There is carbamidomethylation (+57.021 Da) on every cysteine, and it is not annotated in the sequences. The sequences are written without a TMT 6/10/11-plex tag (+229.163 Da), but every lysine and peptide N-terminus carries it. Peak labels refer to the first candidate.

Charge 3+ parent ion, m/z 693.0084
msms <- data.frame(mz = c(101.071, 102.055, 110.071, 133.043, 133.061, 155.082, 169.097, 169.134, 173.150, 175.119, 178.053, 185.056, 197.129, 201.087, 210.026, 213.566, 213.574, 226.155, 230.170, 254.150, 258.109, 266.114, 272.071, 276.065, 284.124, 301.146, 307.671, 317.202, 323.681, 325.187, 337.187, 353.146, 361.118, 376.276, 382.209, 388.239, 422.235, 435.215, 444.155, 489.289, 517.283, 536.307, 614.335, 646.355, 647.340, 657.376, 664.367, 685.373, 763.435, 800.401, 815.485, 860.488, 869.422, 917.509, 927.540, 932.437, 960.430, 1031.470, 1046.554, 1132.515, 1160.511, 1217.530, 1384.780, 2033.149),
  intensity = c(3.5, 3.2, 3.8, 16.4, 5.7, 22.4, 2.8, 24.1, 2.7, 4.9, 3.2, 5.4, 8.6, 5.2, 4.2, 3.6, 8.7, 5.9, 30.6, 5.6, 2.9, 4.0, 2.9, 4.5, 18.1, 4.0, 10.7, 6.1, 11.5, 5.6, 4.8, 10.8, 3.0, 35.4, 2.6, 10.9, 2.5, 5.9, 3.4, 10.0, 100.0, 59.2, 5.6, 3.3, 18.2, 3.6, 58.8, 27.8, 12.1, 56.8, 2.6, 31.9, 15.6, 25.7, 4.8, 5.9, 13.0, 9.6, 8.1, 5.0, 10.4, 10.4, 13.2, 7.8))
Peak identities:
- Q immonium, 101.071
- E immonium, 102.055
- C(cam) immonium, 133.043
- GP internal, 155.082
- PA internal, 169.097
- PV-CO internal, 169.134
- PV internal, 197.129
- AE internal, 201.087
- cleaved tag, 230.170
- GPV internal, 254.150
- AEG internal, 258.109
- DC internal, 276.065
- PAD internal, 284.124
- b1, 317.202
- PVQ internal, 325.187
- CAE internal, 361.118
- y1, 376.276
- GPVQ internal, 382.209
- b2, 388.239
- y5-NH3(2+), 422.235
- PADC internal, 444.155
- a3, 489.289
- b3, 517.283
- y2, 536.307
- b4, 614.335
- y3-H2O, 646.355
- y3-NH3, 647.340
- a5, 657.376
- y3, 664.367
- b5, 685.373
- y4, 763.435
- b6, 800.401
- y5, 860.488
- y6, 917.509
- a7, 932.437
- b7, 960.430
- b8, 1031.470
- y7, 1046.554
- a9, 1132.515
- b9, 1160.511
- b10, 1217.530
Suggested sequence: SAEPADCAEGPVQCK (very high, 99%)
Mods: only the fixed ones
Formula: C80[13C]8H143N21[15N]2O30S2
Calculated monoisotopic mass: 2076.0022 Da
Error: +0.6 ppm
Explained intensity: 83%
Backbone bonds with an ion: 14 of 14
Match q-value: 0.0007
Precursor neutral mass: 2076.003 Da

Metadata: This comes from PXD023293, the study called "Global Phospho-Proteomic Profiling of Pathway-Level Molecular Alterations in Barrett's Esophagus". The sample is from Homo sapiens. Conditions of this sample: material: esophageal biopsy; multiplexed: Barrett's esophagus, paired adjacent normal and non-Barrett's control biopsies. The protein sample was treated with trypsin for digestion. The mass spectrometer used for acquisition was Q Exactive HF-X. Processing: isotope clusters collapsed and converted to charge 1; other peaks left as measured.